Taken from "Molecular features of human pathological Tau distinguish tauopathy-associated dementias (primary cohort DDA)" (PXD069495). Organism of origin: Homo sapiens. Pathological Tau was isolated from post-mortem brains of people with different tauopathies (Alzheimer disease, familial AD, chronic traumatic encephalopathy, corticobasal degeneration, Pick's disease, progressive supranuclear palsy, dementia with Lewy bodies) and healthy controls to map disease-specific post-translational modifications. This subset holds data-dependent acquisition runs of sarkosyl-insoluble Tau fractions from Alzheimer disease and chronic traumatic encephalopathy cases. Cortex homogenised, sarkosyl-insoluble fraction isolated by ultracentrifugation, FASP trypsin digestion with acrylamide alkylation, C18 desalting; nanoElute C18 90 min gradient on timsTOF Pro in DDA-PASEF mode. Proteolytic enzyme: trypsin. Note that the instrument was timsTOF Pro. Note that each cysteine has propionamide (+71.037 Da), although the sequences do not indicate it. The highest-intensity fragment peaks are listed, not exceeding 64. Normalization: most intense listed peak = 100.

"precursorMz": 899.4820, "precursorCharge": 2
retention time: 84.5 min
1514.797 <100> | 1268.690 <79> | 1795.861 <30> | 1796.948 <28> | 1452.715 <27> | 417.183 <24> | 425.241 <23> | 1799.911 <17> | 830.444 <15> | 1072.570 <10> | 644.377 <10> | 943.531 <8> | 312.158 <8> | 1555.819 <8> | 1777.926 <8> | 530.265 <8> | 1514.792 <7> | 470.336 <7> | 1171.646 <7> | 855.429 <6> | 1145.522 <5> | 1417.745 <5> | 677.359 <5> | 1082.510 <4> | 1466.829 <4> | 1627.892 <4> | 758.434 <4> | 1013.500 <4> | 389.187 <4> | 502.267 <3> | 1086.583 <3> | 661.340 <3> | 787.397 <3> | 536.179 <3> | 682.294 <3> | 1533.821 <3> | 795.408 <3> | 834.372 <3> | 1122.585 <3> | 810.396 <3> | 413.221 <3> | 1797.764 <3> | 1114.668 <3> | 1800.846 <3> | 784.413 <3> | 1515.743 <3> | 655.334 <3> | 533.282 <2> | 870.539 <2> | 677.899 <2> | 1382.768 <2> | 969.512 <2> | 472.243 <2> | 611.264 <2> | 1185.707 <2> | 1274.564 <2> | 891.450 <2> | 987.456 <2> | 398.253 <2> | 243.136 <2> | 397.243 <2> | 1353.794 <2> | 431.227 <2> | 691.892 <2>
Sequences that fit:
  LECLPVELGECPLLK, probability 0.99
Molecular formula: C80H136N18O24S2
Mass error: +4.3 ppm
Backbone bonds with an ion: 9 of 14
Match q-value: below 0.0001
Protein match: Volume-regulated anion channel subunit LRRC8A (LRRC8A, Q8IWT6)
Location: 766-780
Species: Homo sapiens
Measured neutral mass: 1796.949 Da
Residues whose order the peaks leave open: L1-E2, G9-E10, P12-K15
Assignments: y4 (470.34) | y5 +C (644.38) | y7 +GE (830.44) | y8 +L (943.53) | y9 +E (1072.57) | y10 +V (1171.65) | y11 +P (1268.69) | y13 +CL (1555.82) | b2 +LE (243.14) | b3 +C (417.18) | b4 +L (530.27) | b7 +PVE (855.43) | a3 (389.19) | a4 (502.27)